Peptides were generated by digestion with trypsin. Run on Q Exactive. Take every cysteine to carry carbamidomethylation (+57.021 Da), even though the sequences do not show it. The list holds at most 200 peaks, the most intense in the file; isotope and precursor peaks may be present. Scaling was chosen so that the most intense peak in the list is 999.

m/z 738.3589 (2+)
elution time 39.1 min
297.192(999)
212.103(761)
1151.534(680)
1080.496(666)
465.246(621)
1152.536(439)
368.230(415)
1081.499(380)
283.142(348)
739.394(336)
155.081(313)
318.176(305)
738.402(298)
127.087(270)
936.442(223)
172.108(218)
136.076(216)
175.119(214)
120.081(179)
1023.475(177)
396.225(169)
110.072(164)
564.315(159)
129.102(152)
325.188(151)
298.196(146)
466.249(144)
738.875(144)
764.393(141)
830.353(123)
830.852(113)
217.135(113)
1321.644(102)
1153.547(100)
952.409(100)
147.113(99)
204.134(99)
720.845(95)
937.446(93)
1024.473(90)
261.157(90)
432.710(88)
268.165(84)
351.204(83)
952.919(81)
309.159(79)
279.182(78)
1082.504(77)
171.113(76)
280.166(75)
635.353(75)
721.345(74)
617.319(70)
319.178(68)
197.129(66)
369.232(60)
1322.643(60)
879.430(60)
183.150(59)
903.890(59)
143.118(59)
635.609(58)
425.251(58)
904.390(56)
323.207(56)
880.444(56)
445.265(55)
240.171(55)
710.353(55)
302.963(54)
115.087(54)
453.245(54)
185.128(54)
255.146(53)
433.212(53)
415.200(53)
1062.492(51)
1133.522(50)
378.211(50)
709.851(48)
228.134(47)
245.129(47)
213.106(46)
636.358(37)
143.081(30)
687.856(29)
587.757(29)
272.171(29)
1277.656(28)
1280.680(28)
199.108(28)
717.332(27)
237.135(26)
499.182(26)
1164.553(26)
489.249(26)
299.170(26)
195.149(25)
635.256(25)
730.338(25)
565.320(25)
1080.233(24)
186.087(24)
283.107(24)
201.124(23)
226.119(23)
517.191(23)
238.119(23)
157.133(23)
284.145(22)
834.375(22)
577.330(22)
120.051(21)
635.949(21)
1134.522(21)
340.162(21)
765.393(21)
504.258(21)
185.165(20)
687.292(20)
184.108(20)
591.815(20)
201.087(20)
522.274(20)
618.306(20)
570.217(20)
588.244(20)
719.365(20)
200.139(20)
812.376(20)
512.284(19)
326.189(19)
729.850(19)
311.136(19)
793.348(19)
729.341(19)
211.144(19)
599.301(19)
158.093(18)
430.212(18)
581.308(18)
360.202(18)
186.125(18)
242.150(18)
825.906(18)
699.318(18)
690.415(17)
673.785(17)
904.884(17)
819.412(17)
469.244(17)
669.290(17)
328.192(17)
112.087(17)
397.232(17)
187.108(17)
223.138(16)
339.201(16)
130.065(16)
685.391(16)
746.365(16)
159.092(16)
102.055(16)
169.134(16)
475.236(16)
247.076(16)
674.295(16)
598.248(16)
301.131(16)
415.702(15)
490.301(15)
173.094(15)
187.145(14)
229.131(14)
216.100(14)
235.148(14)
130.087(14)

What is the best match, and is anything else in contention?
GPGLAGSGDEAVFGGGK, probability 0.99

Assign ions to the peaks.
147.113 is y1 | 204.134 is y2 | 261.157 is y3 | 318.176 is y4 | 465.246 is y5 | 564.315 is y6 | 635.353 is y7 | 764.393 is y8 | 879.430 is y9 | 936.442 is y10 | 1023.475 is y11 | 1080.496 is y12 | 1151.534 is y13 | 1321.644 is y15 | 709.851 is y16^2+ | 155.081 is b2 | 212.103 is b3 | 325.188 is b4 | 396.225 is b5 | 453.245 is b6 | 129.102 is y1-18 | 130.087 is y1-17 | 186.125 is y2-18 | 187.108 is y2-17 | 1062.492 is y12-18 | 1133.522 is y13-18 | 378.211 is b5-18 | 127.087 is a2 | 184.108 is a3 | 297.192 is a4 | 368.230 is a5 | 425.251 is a6 | 729.850 is parent-17^2+ | 143.118 is int. GL-28 | 157.133 is int. LA-28 | 171.113 is int. GL | 173.094 is int. EA-28 | 185.128 is int. LA | 201.087 is int. EA | 216.100 is int. AGS | 242.150 is int. GLA | 268.165 is int. PGL | 299.170 is int. GLAG | 339.201 is int. PGLA | 102.055 is E immonium | 120.081 is F immonium | 213.106 is b3 isotope | 298.196 is a4 isotope | 319.178 is y4 isotope | 326.189 is b4 isotope | 369.232 is a5 isotope | 397.232 is b5 isotope | 466.249 is y5 isotope | 565.320 is y6 isotope | 636.358 is y7 isotope | 710.353 is y16^2+ isotope | 765.393 is y8 isotope | 937.446 is y10 isotope | 1024.473 is y11 isotope | 1081.499 is y12 isotope | 1082.504 is y12 2nd isotope | 1134.522 is y13-18 isotope | 1152.536 is y13 isotope | 1153.547 is y13 2nd isotope | 1322.643 is y15 isotope

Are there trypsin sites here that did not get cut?
There are none.

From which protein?
Urease subunit alpha (ureC, Q0RQS0), residues 39 to 55.

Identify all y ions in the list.
y1, y2, y3, y4, y5, y6, y7, y8, y9, y10, y11, y12, y13, y15 and y16.